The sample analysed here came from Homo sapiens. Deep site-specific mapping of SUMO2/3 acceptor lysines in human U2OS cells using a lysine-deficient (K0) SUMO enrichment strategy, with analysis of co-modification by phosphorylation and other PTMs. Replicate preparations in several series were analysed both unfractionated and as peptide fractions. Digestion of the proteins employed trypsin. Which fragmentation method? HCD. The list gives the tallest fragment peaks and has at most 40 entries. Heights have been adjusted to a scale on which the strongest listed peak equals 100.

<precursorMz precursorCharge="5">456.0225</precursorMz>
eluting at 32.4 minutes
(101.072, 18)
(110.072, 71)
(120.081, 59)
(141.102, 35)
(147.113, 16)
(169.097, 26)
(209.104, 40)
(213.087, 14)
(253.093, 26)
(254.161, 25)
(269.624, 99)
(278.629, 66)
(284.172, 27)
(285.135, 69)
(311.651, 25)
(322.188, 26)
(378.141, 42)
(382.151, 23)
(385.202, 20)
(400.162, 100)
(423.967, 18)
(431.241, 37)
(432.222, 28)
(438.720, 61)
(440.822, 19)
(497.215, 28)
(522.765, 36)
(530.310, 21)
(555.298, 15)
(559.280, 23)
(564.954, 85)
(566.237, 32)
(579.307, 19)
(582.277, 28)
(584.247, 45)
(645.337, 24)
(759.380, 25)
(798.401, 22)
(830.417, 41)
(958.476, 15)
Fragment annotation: 147.113 [y1 +K] | 284.172 [y2 +H] | 431.241 [y3 +F] | 530.310 [y4 +V] | 645.337 [y5 +D] | 759.380 [y6 +N] | 830.417 [y7 +A] | 958.476 [y8 +Q] | 798.401 [y14²⁺] | 564.954 [y15³⁺ +P] | 285.135 [b2 +FH] | 400.162 [b3 +D] | 497.215 [b4 +P] | 584.247 [b5 +S] | 382.151 [b3-H2O] | 566.237 [b5-H2O] | 141.102 [int PA-CO] | 169.097 [int PA] | 213.087 [int DP] | 253.093 [int HD] | 101.072 [Q immonium] | 110.072 [H immonium] | 120.081 [F immonium]
Likeliest peptide: FHDPSPAQSHTLQANDVFHK
Match confidence: 0.99
Elemental formula: C101H146N30O31; Backbone bonds with an ion: 13 of 19; Source protein: Neuroepithelial cell-transforming gene 1 protein (NET1, Q7Z628); Taxon: Homo sapiens; Precursor neutral mass: 2275.076 Da